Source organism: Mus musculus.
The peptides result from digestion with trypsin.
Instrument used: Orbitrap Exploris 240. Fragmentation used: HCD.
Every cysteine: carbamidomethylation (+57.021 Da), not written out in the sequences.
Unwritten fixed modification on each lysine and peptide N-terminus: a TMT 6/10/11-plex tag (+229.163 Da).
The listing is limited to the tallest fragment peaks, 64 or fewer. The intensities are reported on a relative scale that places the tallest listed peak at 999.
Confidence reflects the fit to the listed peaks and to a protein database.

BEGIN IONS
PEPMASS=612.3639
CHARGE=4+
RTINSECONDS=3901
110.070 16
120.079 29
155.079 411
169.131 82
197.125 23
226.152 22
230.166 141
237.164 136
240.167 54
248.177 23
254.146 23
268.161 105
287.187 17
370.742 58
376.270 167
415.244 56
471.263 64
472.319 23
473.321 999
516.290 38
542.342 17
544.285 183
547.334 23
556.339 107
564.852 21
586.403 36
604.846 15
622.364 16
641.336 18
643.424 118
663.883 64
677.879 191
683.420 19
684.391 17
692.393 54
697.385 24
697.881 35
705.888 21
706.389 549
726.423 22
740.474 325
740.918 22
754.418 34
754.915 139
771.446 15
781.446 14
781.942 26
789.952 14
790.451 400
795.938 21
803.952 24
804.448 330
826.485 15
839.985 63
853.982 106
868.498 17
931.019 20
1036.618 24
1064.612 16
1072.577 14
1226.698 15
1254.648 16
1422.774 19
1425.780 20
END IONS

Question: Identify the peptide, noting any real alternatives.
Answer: GQEPLKDQGPVVPGLPK
Assignment confidence: 99%
Competing matches: -

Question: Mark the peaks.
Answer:
376.270,y1
473.321,y2
237.164,y2^2
586.403,y3
643.424,y4
740.474,y5
370.742,y5^2
287.187,b1
415.244,b2
544.285,b3
641.336,b4
754.418,b5
556.339,b6^2
1226.698,b7
677.879,b8^2
706.389,b9^2
754.915,b10^2
804.448,b11^2
853.982,b12^2
931.019,b14^2
547.334,b6-H2O^2
604.846,b7-H2O^2
697.385,b9-H2O^2
697.881,b9-NH3^2
795.938,b11-NH3^2
516.290,a3
726.423,a5
155.079,internal GP
169.131,internal PV-CO
197.125,internal PV
254.146,internal GPV
268.161,internal PGL
683.420,internal PLKD
868.498,internal PLKDQG
230.166,tag ion

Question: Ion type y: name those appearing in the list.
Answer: y1, y2, y3, y4 and y5.

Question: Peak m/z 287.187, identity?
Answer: The ion at m/z 287.187 is b1, corresponding to the first residue (G), charge 1+.

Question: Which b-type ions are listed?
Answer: b1, b2, b3, b4, b5, b6, b7, b8, b9, b10, b11, b12 and b14.

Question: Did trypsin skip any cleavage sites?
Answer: Missed cleavage count: 1; located after K6.